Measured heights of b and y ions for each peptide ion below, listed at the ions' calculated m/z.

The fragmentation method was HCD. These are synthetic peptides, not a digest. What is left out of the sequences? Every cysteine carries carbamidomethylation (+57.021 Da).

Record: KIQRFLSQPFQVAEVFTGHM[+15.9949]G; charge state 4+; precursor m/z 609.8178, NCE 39
223.0747 | 14% = y2+
242.1863 | 7% = b2+
333.1392 | 4% = y6++
360.1336 | 28% = y3+
417.1551 | 29% = y4+
437.2689 | 8% = b7++
501.2982 | 100% = b8++
518.2028 | 34% = y5+
526.3460 | 5% = b4+
549.8246 | 40% = b9++
623.3588 | 40% = b10++
665.2712 | 47% = y6+
687.3881 | 61% = b11++
736.9222 | 17% = b12++
764.3396 | 12% = y7+
772.4408 | 6% = b13++
786.4985 | 12% = b6+
873.5305 | 9% = b7+
893.3822 | 7% = y8+
1001.5891 | 45% = b8+
1245.7102 | 7% = b10+

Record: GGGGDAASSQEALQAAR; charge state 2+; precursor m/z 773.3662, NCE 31
115.0502 | 3% = b2+
172.0717 | 5% = b3+
175.1190 | 15% = y1+
229.0931 | 7% = b4+
246.1561 | 15% = y2+
317.1932 | 32% = y3+
344.1201 | 30% = b5+
415.1572 | 24% = b6+
445.2518 | 32% = y4+
486.1943 | 21% = b7+
558.3358 | 21% = y5+
566.2913 | 1% = y11++
573.2263 | 7% = b8+
629.3729 | 32% = y6+
659.3233 | 1% = y13++
660.2584 | 1% = b9+
716.3448 | 1% = y15++
758.4155 | 28% = y7+
788.3170 | 2% = b10+
886.4741 | 25% = y8+
917.3596 | 2% = b11+
973.5061 | 49% = y9+
988.3967 | 1% = b12+
1060.5382 | 100% = y10+
1101.4807 | 1% = b13+
1131.5753 | 51% = y11+
1202.6124 | 19% = y12+
1229.5393 | 1% = b14+
1317.6393 | 4% = y13+

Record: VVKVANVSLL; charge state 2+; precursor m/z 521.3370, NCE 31
132.1019 | 77% = y1+
199.1441 | 46% = b2+
245.1860 | 99% = y2+
306.1974 | 6% = b6++
327.2391 | 8% = b3+
332.2180 | 8% = y3+
355.7316 | 10% = b7++
399.2476 | 18% = b8++
426.3075 | 21% = b4+
497.3446 | 20% = b5+
611.3875 | 63% = b6+
710.4559 | 61% = b7+
797.4880 | 100% = b8+
843.5298 | 55% = y8+
910.5720 | 22% = b9+
942.5983 | 10% = y9+

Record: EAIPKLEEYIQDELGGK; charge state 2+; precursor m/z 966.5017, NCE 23
147.1128 | 1% = y1+
201.0870 | 6% = b2+
204.1343 | 1% = y2+
261.1557 | 5% = y3+
314.1711 | 4% = b3+
374.2398 | 4% = y4+
503.2824 | 4% = y5+
618.3093 | 3% = y6+
652.4028 | 4% = b6+
746.3679 | 4% = y7+
781.4454 | 2% = b7+
809.9198 | 100% = y14++
859.4520 | 2% = y8+
864.9382 | 1% = b15++
866.4618 | 6% = y15++
901.9803 | 5% = y16++
910.4880 | 2% = b8+
1022.5153 | 4% = y9+
1073.5514 | 1% = b9+
1151.5579 | 3% = y10+
1186.6354 | 1% = b10+
1280.6005 | 4% = y11+
1314.6940 | 1% = b11+
1393.6846 | 3% = y12+

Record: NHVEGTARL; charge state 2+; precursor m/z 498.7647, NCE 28
252.1091 | 79% = b2+
351.1775 | 29% = b3+
433.2174 | 15% = b8++
441.7432 | 35% = y8++
480.2201 | 6% = b4+
517.3093 | 23% = y5+
646.3519 | 86% = y6+
745.4203 | 100% = y7+

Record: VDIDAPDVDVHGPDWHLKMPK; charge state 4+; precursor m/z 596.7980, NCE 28
147.1128 | 4% = y1+
215.1026 | 34% = b2+
244.1656 | 14% = y2+
328.1867 | 3% = b3+
375.2061 | 6% = y3+
377.2256 | 1% = y6++
443.2137 | 5% = b4+
470.2653 | 16% = y7++
482.2555 | 3% = y12+++
503.3010 | 4% = y4+
514.2507 | 3% = b5+
553.6205 | 3% = y14+++
576.3051 | 4% = y9++
591.9629 | 3% = y15+++
604.8159 | 10% = y10++
616.3851 | 4% = y5+
624.3138 | 100% = y16+++
647.9929 | 22% = y17+++
673.3453 | 11% = y11++
686.3351 | 7% = y18+++
722.8795 | 9% = y12++
724.0298 | 3% = y19+++
753.4440 | 2% = y6+
762.3721 | 1% = y20+++
780.3930 | 10% = y13++
829.9272 | 12% = y14++
887.4407 | 13% = y15++
935.9670 | 51% = y16++
939.5233 | 3% = y7+
971.4857 | 12% = y17++
1028.9991 | 20% = y18++
1151.6030 | 1% = y9+
1208.6245 | 4% = y10+
1345.6833 | 1% = y11+

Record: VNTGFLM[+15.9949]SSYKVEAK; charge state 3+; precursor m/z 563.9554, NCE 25
147.1128 | 1% = y1+
214.1186 | 23% = b2+
218.1499 | 10% = y2+
315.1663 | 5% = b3+
347.1925 | 3% = y3+
412.7292 | 1% = y7++
456.2453 | 1% = y8++
519.2562 | 1% = b5+
529.7630 | 6% = y9++
586.3050 | 19% = y10++
622.8026 | 1% = b11++
659.8392 | 16% = y11++
688.3500 | 44% = y12++
737.4192 | 2% = y6+
738.8738 | 100% = y13++
795.8953 | 51% = y14++
911.4833 | 5% = y8+
1058.5187 | 4% = y9+
1171.6028 | 1% = y10+

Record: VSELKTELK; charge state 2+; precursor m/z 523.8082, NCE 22
147.1128 | 18% = y1+
187.1077 | 19% = b2+
260.1969 | 74% = y2+
316.1503 | 13% = b3+
429.2344 | 10% = b4+
430.7580 | 28% = y7++
474.2740 | 100% = y8++
490.2871 | 16% = y4+
557.3293 | 7% = b5+
618.3821 | 23% = y5+
731.4662 | 30% = y6+
787.4196 | 66% = b7+
860.5088 | 29% = y7+
900.5037 | 25% = b8+
947.5408 | 22% = y8+

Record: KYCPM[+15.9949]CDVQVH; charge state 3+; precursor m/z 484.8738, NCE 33
156.0768 | 100% = y1+
226.6017 | 1% = b3++
241.6397 | 1% = y4++
255.1452 | 19% = y2+
275.1281 | 2% = b4++
292.1656 | 3% = b2+
348.6458 | 2% = b5++
383.2037 | 7% = y3+
452.1962 | 44% = b3+
452.6862 | 1% = y7++
482.2722 | 12% = y4+
486.1746 | 1% = b7++
501.2126 | 8% = y8++
549.2490 | 11% = b4+
597.2991 | 10% = y5+
696.2844 | 3% = b5+
757.3298 | 7% = y6+
904.3652 | 1% = y7+
971.3420 | 1% = b7+